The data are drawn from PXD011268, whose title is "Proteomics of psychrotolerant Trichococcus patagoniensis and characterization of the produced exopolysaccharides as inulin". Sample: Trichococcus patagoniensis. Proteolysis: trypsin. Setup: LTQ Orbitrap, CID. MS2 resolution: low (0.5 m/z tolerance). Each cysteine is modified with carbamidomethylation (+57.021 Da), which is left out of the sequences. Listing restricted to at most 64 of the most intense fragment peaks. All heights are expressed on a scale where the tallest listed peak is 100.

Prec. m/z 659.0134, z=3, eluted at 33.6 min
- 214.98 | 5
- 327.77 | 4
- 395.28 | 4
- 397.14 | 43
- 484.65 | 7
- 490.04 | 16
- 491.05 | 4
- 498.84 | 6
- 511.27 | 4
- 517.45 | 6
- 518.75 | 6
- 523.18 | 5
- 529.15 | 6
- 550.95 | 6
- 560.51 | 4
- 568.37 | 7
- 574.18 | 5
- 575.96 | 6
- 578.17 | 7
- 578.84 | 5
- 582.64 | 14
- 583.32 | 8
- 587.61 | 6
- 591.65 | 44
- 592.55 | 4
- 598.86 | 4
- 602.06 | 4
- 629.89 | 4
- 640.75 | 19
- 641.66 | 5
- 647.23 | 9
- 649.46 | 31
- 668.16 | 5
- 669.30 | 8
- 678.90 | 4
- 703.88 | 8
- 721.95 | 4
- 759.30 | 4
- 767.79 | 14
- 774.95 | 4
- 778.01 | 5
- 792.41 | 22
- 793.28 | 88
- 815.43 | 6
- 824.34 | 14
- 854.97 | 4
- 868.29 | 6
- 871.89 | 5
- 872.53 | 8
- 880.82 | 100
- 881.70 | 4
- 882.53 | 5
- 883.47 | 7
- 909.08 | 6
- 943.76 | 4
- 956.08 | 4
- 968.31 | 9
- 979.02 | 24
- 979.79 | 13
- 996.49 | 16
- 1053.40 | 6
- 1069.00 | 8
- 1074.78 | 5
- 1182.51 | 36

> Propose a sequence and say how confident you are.
1. TLIIKLNSIGEPDSDGM(ox)R: high

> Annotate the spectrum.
{"214.98": "b2+", "397.14": "y7++", "490.04": "y9++ or b9-H2O++", "498.84": "b9++", "582.64": "b11-H2O++", "591.65": "b11++", "640.75": "b12++", "647.23": "y12++", "703.88": "y13++", "767.79": "y14++", "793.28": "y7+", "824.34": "y15++", "880.82": "y16++", "883.47": "b8+", "979.02": "y9+", "996.49": "b9+", "1053.40": "b10+", "1182.51": "b11+"}

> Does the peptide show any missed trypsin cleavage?
1 (after K5).

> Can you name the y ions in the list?
y7, y9, y12, y13, y14, y15 and y16.

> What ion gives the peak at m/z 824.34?
m/z 824.34 corresponds to y15++, i.e. the last 15 residues (IKLNSIGEPDSDGMR), charge 2+.

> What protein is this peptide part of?
Pyruvate carboxylase (C8U37_10548, A0A2T5IMW3), residues 1020 to 1037.